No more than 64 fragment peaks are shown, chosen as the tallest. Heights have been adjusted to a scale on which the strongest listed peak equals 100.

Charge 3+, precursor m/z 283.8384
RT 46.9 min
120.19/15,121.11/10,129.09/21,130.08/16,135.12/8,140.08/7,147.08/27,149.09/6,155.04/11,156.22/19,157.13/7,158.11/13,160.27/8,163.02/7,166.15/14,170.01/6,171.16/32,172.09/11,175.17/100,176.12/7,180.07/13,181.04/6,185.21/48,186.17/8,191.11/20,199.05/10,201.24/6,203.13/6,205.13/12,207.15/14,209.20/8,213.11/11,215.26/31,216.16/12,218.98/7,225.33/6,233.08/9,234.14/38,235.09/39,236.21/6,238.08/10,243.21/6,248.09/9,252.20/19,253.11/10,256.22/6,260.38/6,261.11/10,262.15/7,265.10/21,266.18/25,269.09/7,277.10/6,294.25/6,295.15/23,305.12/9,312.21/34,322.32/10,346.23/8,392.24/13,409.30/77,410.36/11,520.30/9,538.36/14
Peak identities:
175.17	y1
312.21	y2
409.30	y3
158.11	y1-17
295.15	y2-17
392.24	y3-17
171.16	a2
520.30	b5-18 or y4-18
538.36	y4 or b5
410.36	y3+i
Top candidate: VVIEPHR
Probability correct: 0.95
Modifications: none
Error: +7.7 ppm
Intensity explained: 32%
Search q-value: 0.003
From protein: rRNA 2'-O-methyltransferase fibrillarin (NOP1, P15646)
Position in protein: 86-92
Protein's organism: Saccharomyces cerevisiae
Measured neutral mass: 848.493 Da
Order taken from the database: V1-E4

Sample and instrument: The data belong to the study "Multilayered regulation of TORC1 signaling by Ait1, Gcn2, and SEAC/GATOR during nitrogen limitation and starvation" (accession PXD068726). This sample is of Saccharomyces cerevisiae origin. Digest: trypsin. For these measurements the instrument was Orbitrap Fusion Lumos. Fragment m/z values are accurate only to about 0.5.